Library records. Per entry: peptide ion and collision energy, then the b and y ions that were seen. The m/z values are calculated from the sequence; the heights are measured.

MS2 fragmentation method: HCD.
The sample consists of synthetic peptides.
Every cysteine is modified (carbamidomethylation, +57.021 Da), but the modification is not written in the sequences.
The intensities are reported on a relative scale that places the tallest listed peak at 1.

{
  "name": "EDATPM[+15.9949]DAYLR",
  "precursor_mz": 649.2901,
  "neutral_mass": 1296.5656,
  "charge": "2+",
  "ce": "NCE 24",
  "masses": [1053.50, 982.47, 881.42, 784.37, 637.33, 527.26, 522.30, 491.74, 451.27, 441.21, 417.16, 316.11, 288.20, 245.08, 175.12],
  "heights": [0.080, 0.100, 1.000, 0.020, 0.040, 0.020, 0.020, 0.140, 0.060, 0.690, 0.170, 0.130, 0.030, 0.090, 0.040],
  "ann": ["y9", "y8", "y7", "y6", "y5", "y9(2+)", "y4", "y8(2+)", "y3", "y7(2+)", "b4", "b3", "y2", "b2", "y1"]
}

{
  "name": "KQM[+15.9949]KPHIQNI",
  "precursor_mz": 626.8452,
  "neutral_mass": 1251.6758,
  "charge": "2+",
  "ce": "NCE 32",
  "masses": [1124.59, 996.53, 879.49, 849.49, 766.40, 721.40, 624.35, 562.80, 561.30, 532.29, 504.28, 440.25, 404.20, 374.20, 257.16, 246.14, 132.10],
  "heights": [0.190, 0.420, 0.450, 0.230, 0.490, 1.000, 0.140, 0.200, 0.600, 0.450, 0.540, 0.160, 0.160, 0.450, 0.210, 0.350, 0.120],
  "ann": ["y9", "y8", "b7", "y7", "b6", "y6", "y5", "y9(2+)", "b9(2+)", "b4", "b8(2+)", "b7(2+)", "b3", "y3", "b2", "y2", "y1"]
}

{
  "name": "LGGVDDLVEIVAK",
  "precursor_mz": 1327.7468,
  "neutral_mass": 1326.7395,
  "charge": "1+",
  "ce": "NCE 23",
  "masses": [1181.64, 1157.64, 1110.60, 1011.54, 1001.55, 898.45, 886.52, 771.50, 769.41, 670.34, 658.41, 559.34, 557.26, 430.30],
  "heights": [0.580, 0.150, 1.000, 0.980, 0.050, 0.620, 0.190, 0.260, 0.210, 0.090, 0.130, 0.240, 0.040, 0.120],
  "ann": ["b12", "y11", "b11", "b10", "y9", "b9", "y8", "y7", "b8", "b7", "y6", "y5", "b6", "y4"]
}

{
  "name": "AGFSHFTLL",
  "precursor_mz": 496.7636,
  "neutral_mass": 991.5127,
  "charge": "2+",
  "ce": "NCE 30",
  "masses": [921.48, 864.46, 861.43, 748.34, 717.39, 647.29, 630.36, 500.23, 431.22, 374.67, 324.15, 245.19, 132.10, 129.07],
  "heights": [0.080, 0.040, 0.350, 0.740, 0.040, 0.190, 0.030, 0.130, 0.030, 0.080, 0.020, 0.270, 1.000, 0.150],
  "ann": ["y8", "y7", "b8", "b7", "y6", "b6", "y5", "b5", "b8(2+)", "b7(2+)", "b6(2+)", "y2", "y1", "b2"]
}

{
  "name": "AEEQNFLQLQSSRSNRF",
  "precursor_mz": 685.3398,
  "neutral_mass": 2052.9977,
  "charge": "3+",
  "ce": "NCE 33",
  "masses": [991.99, 927.47, 862.95, 798.92, 741.89, 668.36, 611.82, 547.79, 523.26, 491.25, 458.19, 436.23, 427.22, 330.13, 201.09, 166.09],
  "heights": [0.050, 0.680, 0.530, 0.990, 0.600, 1.000, 0.500, 0.270, 0.040, 0.110, 0.020, 0.020, 0.080, 0.100, 0.450, 0.110],
  "ann": ["y16(2+)", "y15(2+)", "y14(2+)", "y13(2+)", "y12(2+)", "y11(2+)", "y10(2+)", "y9(2+)", "y4", "y8(2+)", "b4", "y3", "y7(2+)", "b3", "b2", "y1"]
}

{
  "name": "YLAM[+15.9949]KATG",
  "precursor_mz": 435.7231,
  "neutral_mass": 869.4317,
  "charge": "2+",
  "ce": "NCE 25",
  "masses": [707.38, 694.36, 594.29, 523.25, 495.23, 398.21, 376.22, 354.19, 348.19, 297.65, 277.15, 177.09],
  "heights": [0.140, 0.060, 1.000, 0.080, 0.020, 0.080, 0.050, 0.050, 0.030, 0.020, 0.430, 0.080],
  "ann": ["y7", "b6", "y6", "y5", "b4", "b7(2+)", "y4", "y7(2+)", "b3", "y6(2+)", "b2", "y2"]
}

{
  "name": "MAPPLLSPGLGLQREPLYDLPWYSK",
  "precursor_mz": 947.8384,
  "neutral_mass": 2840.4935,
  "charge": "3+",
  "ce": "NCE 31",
  "masses": [1410.69, 1320.22, 1281.65, 1271.69, 1223.15, 1166.62, 1110.08, 1071.51, 1066.56, 1018.04, 932.98, 908.45, 793.42, 710.39, 680.34, 623.36, 583.29, 510.27, 397.21, 300.14, 234.14, 203.08, 147.11],
  "heights": [0.049, 0.146, 0.098, 0.463, 0.146, 0.439, 0.488, 0.098, 0.708, 0.073, 0.073, 0.122, 0.634, 0.024, 1.000, 0.098, 0.146, 0.049, 0.659, 0.122, 0.634, 0.195, 0.220],
  "ann": ["y11", "y23(2+)", "y10", "y22(2+)", "b22(2+)", "y20(2+)", "y19(2+)", "y8", "y18(2+)", "y17(2+)", "y15(2+)", "y7", "y6", "b7", "y5", "b6", "y4", "b5", "y3", "b3", "y2", "b2", "y1"]
}

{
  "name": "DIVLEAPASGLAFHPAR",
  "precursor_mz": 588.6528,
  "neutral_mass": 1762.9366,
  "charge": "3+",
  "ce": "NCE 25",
  "masses": [1123.60, 955.51, 868.48, 768.42, 718.89, 698.37, 662.34, 641.35, 627.34, 597.82, 570.31, 562.30, 513.78, 480.27, 478.26, 441.27, 343.21, 328.19, 314.17, 229.12, 175.12],
  "heights": [0.060, 0.050, 0.040, 0.350, 0.760, 0.060, 0.750, 0.050, 0.070, 0.680, 0.100, 1.000, 0.030, 0.060, 0.060, 0.100, 0.130, 0.470, 0.050, 0.660, 0.040],
  "ann": ["y11", "y9", "y8", "y15(2+)", "y14(2+)", "y6", "y13(2+)", "b6", "y5", "y12(2+)", "b5", "y11(2+)", "y10(2+)", "y4", "y9(2+)", "b4", "y3", "b3", "y5(2+)", "b2", "y1"]
}

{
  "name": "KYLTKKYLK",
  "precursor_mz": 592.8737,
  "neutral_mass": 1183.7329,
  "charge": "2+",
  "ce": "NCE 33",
  "masses": [1056.65, 1038.63, 925.55, 893.58, 780.50, 762.49, 679.45, 634.39, 551.36, 528.83, 519.82, 506.30, 447.29, 423.26, 405.25, 292.17, 260.20, 147.11],
  "heights": [0.733, 0.267, 0.133, 1.000, 0.550, 0.167, 0.183, 0.550, 0.250, 0.300, 0.250, 0.050, 0.083, 0.233, 0.150, 0.233, 0.183, 0.417],
  "ann": ["y8", "b8", "b7", "y7", "y6", "b6", "y5", "b5", "y4", "y8(2+)", "b8(2+)", "b4", "y7(2+)", "y3", "b3", "b2", "y2", "y1"]
}

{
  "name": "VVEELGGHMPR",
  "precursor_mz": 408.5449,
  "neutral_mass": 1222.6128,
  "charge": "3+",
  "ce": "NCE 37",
  "masses": [1025.48, 896.44, 767.40, 654.31, 597.29, 540.27, 403.21, 384.20, 327.66, 299.15, 272.17, 270.64, 199.14, 175.12],
  "heights": [0.060, 0.170, 0.420, 1.000, 0.190, 0.150, 0.380, 0.100, 0.300, 0.090, 0.640, 0.270, 0.160, 0.320],
  "ann": ["y9", "y8", "y7", "y6", "y5", "y4", "y3", "y7(2+)", "y6(2+)", "y5(2+)", "y2", "y4(2+)", "b2", "y1"]
}

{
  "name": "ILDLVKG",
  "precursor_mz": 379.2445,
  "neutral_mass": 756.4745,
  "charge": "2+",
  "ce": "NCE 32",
  "masses": [644.40, 531.31, 416.29, 342.20, 303.20, 227.18, 204.13],
  "heights": [0.230, 0.360, 0.110, 0.570, 0.260, 0.120, 1.000],
  "ann": ["y6", "y5", "y4", "b3", "y3", "b2", "y2"]
}

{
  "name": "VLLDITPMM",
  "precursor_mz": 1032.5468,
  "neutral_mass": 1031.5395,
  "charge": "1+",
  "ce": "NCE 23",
  "masses": [883.50, 820.39, 752.46, 707.31, 655.40, 592.28, 554.35, 479.20, 441.27, 378.15, 326.24, 281.10, 213.16],
  "heights": [0.120, 0.050, 0.040, 0.030, 1.000, 0.030, 0.200, 0.450, 0.180, 0.440, 0.020, 0.010, 0.020],
  "ann": ["b8", "y7", "b7", "y6", "b6", "y5", "b5", "y4", "b4", "y3", "b3", "y2", "b2"]
}

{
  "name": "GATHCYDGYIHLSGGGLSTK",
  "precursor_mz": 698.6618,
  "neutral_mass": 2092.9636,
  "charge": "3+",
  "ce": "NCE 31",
  "masses": [1138.46, 1025.38, 956.52, 864.41, 862.31, 823.85, 819.46, 805.29, 784.39, 706.37, 694.81, 645.35, 638.26, 619.34, 535.30, 527.20, 478.76, 367.17, 335.19, 248.16, 230.11, 147.11],
  "heights": [0.520, 0.370, 0.260, 0.210, 0.090, 0.100, 0.790, 0.200, 0.060, 1.000, 0.190, 0.100, 0.460, 0.240, 0.060, 0.100, 0.490, 0.070, 0.280, 0.210, 0.080, 0.360],
  "ann": ["b10", "b9", "y10", "y16(2+)", "b8", "b16(2+)", "y9", "b7", "y15(2+)", "y8", "b12(2+)", "y13(2+)", "b11(2+)", "y7", "y11(2+)", "b5", "y10(2+)", "b4", "y3", "y2", "b3", "y1"]
}